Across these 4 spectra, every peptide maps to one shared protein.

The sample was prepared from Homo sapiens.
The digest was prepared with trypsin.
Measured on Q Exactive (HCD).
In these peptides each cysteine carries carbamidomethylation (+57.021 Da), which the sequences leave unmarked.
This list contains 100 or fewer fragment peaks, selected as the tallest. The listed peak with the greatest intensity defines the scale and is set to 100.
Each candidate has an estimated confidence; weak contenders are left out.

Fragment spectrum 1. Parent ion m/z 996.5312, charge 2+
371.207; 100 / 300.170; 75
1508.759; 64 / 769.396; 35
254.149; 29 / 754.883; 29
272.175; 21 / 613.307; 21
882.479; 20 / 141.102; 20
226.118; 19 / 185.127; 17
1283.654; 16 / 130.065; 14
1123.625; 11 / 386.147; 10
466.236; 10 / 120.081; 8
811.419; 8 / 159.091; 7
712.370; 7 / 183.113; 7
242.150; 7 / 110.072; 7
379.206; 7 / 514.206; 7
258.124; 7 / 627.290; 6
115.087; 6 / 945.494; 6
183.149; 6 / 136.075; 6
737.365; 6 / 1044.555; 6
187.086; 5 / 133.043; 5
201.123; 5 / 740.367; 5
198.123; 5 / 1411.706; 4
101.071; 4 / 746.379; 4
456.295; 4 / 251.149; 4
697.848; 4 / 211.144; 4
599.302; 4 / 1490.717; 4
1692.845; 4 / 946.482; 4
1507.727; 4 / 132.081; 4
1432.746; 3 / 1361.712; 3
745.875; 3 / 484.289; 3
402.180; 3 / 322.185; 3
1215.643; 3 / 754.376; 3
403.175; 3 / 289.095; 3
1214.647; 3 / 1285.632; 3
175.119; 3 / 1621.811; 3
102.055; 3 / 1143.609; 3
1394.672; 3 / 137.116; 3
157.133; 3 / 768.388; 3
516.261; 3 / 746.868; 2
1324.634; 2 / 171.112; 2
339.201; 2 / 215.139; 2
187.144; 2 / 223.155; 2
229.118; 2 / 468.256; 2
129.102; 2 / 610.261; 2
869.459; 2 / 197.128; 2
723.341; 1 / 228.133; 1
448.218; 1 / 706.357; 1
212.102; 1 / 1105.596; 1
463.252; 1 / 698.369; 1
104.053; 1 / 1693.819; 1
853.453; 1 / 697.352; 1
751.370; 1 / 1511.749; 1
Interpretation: LWALPQCQLLGVFSGHR(+10.01)
Confidence in the match: secure, 99%
Peak identities: 185.127 [y1] | 322.185 [y2] | 379.206 [y3] | 466.236 [y4] | 613.307 [y5] | 712.370 [y6] | 769.396 [y7] | 882.479 [y8] | 1123.625 [y10] | 1283.654 [y11] | 1411.706 [y12] | 706.357 [y12++] | 1508.759 [y13] | 754.883 [y13++] | 811.419 [y14++] | 300.170 [b2] | 371.207 [b3] | 484.289 [b4] | 1394.672 [y12-NH3] | 697.352 [y12-H2O++] | 697.848 [y12-NH3++] | 745.875 [y13-H2O++] | 272.175 [a2] | 456.295 [a4] | 171.112 [int LG] | 183.149 [int LP-CO] | 198.123 [int PQ-CO] | 211.144 [int LP] | 226.118 [int PQ] | 242.150 [int QL] | 258.124 [int WA] | 289.095 [int QC] | 339.201 [int LPQ] | 386.147 [int PQC] | 402.180 [int CQL] | 468.256 [int WALP] | 514.206 [int PQCQ] | 627.290 [int PQCQL] | 101.071 [immonium Q] | 110.072 [immonium H] | 120.081 [immonium F] | 133.043 [immonium C(cam)] | 159.091 [immonium W] | 746.379 [y13-H2O++ isotope]

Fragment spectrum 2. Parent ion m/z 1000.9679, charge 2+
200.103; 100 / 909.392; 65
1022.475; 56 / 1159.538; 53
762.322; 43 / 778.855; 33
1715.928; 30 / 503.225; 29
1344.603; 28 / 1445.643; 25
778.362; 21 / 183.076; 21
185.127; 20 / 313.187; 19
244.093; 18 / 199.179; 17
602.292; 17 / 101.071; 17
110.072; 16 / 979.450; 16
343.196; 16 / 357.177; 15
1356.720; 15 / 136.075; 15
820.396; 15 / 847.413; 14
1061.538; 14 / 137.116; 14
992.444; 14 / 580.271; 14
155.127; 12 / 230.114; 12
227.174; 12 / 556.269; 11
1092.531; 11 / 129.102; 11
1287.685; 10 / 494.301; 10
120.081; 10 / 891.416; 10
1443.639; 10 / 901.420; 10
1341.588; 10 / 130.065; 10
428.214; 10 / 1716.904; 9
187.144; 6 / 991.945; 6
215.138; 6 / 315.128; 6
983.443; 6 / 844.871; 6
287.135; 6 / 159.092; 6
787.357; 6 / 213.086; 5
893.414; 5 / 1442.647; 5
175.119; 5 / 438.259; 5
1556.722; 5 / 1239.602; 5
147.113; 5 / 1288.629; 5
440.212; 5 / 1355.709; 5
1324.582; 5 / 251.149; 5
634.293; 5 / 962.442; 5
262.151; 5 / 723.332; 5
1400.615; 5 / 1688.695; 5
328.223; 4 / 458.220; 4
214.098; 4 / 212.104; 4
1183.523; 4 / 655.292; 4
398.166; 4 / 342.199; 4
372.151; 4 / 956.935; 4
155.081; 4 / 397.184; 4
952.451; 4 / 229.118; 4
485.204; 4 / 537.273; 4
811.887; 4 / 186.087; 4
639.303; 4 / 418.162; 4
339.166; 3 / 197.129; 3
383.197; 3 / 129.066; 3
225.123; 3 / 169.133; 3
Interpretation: AQLDQTGQHLFCVCGTR(+10.01)
Confidence in the match: secure, 99%
Peak identities: 185.127 [y1] | 343.196 [y3] | 503.225 [y4] | 602.292 [y5] | 762.322 [y6] | 909.392 [y7] | 1022.475 [y8] | 1159.538 [y9] | 580.271 [y9++] | 1344.603 [y11] | 1445.643 [y12] | 723.332 [y12++] | 787.357 [y13++] | 844.871 [y14++] | 901.420 [y15++] | 200.103 [b2] | 313.187 [b3] | 428.214 [b4] | 556.269 [b5] | 979.450 [b9] | 1092.531 [b10] | 1239.602 [b11] | 1556.722 [y13-NH3] | 778.362 [y13-H2O++] | 778.855 [y13-NH3++] | 956.935 [y16-NH3++] | 183.076 [b2-NH3] | 639.303 [b6-H2O] | 962.442 [b9-NH3] | 991.945 [p-H2O++] | 992.444 [p-NH3++] | 186.087 [int GQ] | 212.104 [int QT-H2O] | 229.118 [int LD] | 230.114 [int QT] | 244.093 [int DQ] | 251.149 [int HL] | 287.135 [int QTG] | 357.177 [int QLD] | 458.220 [int LDQT] | 101.071 [immonium Q] | 110.072 [immonium H] | 120.081 [immonium F]

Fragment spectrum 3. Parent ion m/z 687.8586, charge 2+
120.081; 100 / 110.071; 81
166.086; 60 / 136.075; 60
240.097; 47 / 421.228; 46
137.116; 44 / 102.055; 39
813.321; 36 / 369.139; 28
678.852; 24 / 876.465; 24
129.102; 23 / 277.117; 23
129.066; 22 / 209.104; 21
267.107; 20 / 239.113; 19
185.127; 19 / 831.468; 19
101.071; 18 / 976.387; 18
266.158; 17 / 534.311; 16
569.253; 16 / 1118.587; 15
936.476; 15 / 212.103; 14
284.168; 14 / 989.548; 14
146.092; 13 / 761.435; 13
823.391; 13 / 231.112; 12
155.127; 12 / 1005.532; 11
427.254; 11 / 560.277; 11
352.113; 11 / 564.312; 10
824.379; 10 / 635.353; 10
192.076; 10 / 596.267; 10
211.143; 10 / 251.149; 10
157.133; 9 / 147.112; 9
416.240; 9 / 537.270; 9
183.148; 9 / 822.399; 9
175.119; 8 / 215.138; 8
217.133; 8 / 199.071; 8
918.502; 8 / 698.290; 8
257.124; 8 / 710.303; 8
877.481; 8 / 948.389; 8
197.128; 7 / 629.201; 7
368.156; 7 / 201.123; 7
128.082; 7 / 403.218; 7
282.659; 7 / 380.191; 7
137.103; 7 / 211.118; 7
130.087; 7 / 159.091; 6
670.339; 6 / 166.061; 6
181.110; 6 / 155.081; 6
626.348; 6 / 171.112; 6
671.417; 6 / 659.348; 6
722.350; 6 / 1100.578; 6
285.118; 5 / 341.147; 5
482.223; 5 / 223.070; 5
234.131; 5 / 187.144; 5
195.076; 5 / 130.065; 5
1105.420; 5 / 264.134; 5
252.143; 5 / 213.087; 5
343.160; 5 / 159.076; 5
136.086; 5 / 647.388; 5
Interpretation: QQELDNLLHEK(+8.01)
Confidence in the match: secure, 99%
Peak identities: 155.127 [y1] | 284.168 [y2] | 421.228 [y3] | 534.311 [y4] | 647.388 [y5] | 761.435 [y6] | 876.465 [y7] | 989.548 [y8] | 1118.587 [y9] | 257.124 [b2] | 137.116 [y1-H2O] | 266.158 [y2-H2O] | 403.218 [y3-H2O] | 1100.578 [y9-H2O] | 239.113 [b2-H2O] | 240.097 [b2-NH3] | 368.156 [b3-H2O] | 369.139 [b3-NH3] | 482.223 [b4-NH3] | 596.267 [b5-H2O] | 710.303 [b6-H2O] | 823.391 [b7-H2O] | 824.379 [b7-NH3] | 936.476 [b8-H2O] | 537.270 [b9-H2O++] | 101.071 [a1] | 678.852 [p-H2O++] | 343.160 [int LDN] | 380.191 [int LHE] | 102.055 [immonium E] | 110.071 [immonium H]

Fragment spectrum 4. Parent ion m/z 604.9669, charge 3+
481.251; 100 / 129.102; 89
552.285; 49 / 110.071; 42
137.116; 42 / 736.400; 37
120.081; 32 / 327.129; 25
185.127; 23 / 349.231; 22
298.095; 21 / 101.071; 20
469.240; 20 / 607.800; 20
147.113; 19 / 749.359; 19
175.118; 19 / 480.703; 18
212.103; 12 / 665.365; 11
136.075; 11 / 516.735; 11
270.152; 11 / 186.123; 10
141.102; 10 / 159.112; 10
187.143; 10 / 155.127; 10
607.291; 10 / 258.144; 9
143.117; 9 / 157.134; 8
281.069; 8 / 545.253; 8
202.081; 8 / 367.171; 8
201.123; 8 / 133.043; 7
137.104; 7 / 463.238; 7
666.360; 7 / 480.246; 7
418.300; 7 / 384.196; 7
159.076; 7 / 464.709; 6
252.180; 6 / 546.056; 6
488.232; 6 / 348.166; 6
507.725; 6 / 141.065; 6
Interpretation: CHDK(+8.01)DINSVAIAPNDK(+8.01)
Confidence in the match: secure, 99%
Peak identities: 155.127 [y1] | 270.152 [y2] | 384.196 [y3] | 481.251 [y4] | 552.285 [y5] | 665.365 [y6] | 736.400 [y7] | 298.095 [b2] | 137.116 [y1-H2O] | 367.171 [y3-NH3] | 463.238 [y4-H2O] | 480.703 [b8-H2O++] | 133.043 [a1] | 258.144 [int SVA] | 327.129 [int PND] | 110.071 [immonium H]

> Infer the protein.
Transducin beta-like protein 3 (TBL3, Q12788).

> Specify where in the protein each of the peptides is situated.
AQLDQTGQHLFCVCGTR (30-46), CHDKDINSVAIAPNDK (477-492), LWALPQCQLLGVFSGHR (505-521), QQELDNLLHEK (654-664).

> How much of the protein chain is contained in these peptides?
Of 808 residues, they cover 61 (8%).